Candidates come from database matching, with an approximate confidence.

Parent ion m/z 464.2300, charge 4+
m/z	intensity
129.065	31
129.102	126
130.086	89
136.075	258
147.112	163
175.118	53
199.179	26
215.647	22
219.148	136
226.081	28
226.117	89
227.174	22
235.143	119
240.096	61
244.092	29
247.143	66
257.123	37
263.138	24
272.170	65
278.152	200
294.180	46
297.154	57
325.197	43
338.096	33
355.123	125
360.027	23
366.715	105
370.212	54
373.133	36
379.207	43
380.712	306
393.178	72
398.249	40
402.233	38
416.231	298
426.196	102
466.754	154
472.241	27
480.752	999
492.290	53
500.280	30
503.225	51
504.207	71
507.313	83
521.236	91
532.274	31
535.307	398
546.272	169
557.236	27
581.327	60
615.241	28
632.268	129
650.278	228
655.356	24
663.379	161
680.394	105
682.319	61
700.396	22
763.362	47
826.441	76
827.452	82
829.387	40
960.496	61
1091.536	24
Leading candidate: RLQHPQAEMIEQDMK (99%)
PTMs: none | Formula: C77H128N24O25S2 | Matched intensity: 65% | Bond coverage: 11 of 14 | Residues the ladder does not order: R1-Q3, P5-Q6
Assigned peaks: 480.752 = b8(2+); 535.307 = b4; 380.712 = b6(2+); 416.231 = b7(2+); 650.278 = y5; 278.152 = y2; 546.272 = b9(2+); 147.112 = y1; 632.268 = y5-H2O; 129.102 = y1-H2O; 355.123 = int EQD-H2O; 426.196 = int PQAE; 521.236 = y4; 130.086 = y1-NH3; 226.117 = int PQ; 507.313 = a4; 393.178 = y3; 504.207 = y4-NH3; 960.496 = b8; 297.154 = int PQA; 503.225 = y4-H2O; 763.362 = y6; 379.207 = int LQH; 398.249 = b3; 373.133 = int EQD; 244.092 = int QD; 472.241 = b8-NH3(2+); 557.236 = int PQAEM; 1091.536 = b9

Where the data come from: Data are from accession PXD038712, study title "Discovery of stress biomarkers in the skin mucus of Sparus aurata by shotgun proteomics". The material is from Sparus aurata. The sample: material: skin mucus; treatment: hypoxia. Protease used: trypsin. Data were collected on Q Exactive.